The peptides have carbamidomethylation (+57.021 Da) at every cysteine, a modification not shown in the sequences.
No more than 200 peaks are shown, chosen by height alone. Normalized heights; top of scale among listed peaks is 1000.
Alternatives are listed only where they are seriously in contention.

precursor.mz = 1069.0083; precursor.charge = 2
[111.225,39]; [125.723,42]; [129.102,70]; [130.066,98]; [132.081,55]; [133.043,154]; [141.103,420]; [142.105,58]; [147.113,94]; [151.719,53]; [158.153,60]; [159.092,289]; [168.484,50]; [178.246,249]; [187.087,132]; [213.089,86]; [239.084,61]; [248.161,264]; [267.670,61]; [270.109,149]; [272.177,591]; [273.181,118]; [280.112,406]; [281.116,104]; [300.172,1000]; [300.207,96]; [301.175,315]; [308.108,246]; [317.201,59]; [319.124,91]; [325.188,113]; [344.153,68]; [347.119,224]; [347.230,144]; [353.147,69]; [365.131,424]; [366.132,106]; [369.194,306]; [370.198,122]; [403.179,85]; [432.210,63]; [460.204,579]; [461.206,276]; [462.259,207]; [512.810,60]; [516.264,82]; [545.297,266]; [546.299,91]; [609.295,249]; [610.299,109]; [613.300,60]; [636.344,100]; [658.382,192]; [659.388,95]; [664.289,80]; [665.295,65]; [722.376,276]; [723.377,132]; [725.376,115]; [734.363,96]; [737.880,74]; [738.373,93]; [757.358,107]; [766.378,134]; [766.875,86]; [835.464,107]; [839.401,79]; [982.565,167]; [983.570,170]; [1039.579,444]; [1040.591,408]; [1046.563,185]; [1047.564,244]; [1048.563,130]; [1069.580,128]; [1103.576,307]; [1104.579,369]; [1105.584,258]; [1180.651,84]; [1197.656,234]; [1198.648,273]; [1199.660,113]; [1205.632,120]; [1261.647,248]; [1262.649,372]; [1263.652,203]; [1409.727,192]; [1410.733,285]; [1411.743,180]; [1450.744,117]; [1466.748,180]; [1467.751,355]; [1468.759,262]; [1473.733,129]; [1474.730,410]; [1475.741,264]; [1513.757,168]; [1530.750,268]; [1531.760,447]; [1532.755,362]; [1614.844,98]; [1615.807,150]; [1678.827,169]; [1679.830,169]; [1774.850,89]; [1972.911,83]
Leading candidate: IWCFGPDGTGPNLLM(ox)DVTK
Match confidence: confident
Modifications: oxidation on M15
Molecular formula: C95H145N23O29S2
Calculated monoisotopic mass: 2136.0020 Da
Matched intensity: 61%
Backbone bonds with an ion: 14 of 18
Source protein: Elongation factor 2 (eef-2, P29691)
Residues: 643-661
Taxon: Caenorhabditis elegans
Precursor neutral mass: 2136.002 Da
Order not fixed by the main ion series: I1-W2, P6-D7, G8-T9, P11-N12
Identified fragments: 129.102 y1-H2O, 133.043 immonium C(cam), 147.113 y1, 159.092 immonium W, 248.161 y2, 270.109 int GPD, 272.177 a2, 273.181 a2 isotope, 300.172 b2, 301.175 b2 isotope, 325.188 int PNL, 347.230 y3, 365.131 int CFG, 366.132 int CFG isotope, 432.210 a3, 460.204 b3, 461.206 b3 isotope, 462.259 y4, 545.297 y5-CH4SO, 546.299 y5-CH4SO isotope, 609.295 y5, 610.299 y5 isotope, 658.382 y6-CH4SO, 659.388 y6-CH4SO isotope, 664.289 b5, 665.295 b5 isotope, 722.376 y6, 723.377 y6 isotope, 757.358 y15-NH3++, 835.464 y7, 982.565 y9-CH4SO, 983.570 y9-CH4SO isotope, 1039.579 y10-CH4SO, 1040.591 y10-CH4SO isotope, 1046.563 y9, 1103.576 y10, 1104.579 y10 isotope, 1105.584 y10 2nd isotope, 1197.656 y12-CH4SO, 1261.647 y12, 1262.649 y12 isotope, 1263.652 y12 2nd isotope, 1409.727 y14-CH4SO, 1410.733 y14-CH4SO isotope, 1411.743 y14-CH4SO 2nd isotope, 1466.748 y15-CH4SO, 1473.733 y14, 1530.750 y15, 1531.760 y15 isotope, 1532.755 y15 2nd isotope, 1972.911 b18-H2O

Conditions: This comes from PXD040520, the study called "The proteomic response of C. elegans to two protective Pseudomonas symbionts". This sample is of Caenorhabditis elegans origin. Conditions of this sample: material: whole body; genotype: wild type; treatment: Pseudomonas lurida MYb11; time: 12 h post L4 (young adult); medium: peptone-free medium plates. The protein sample was treated with trypsin for digestion. MS2 spectra: HCD, acquired on Orbitrap Fusion Lumos.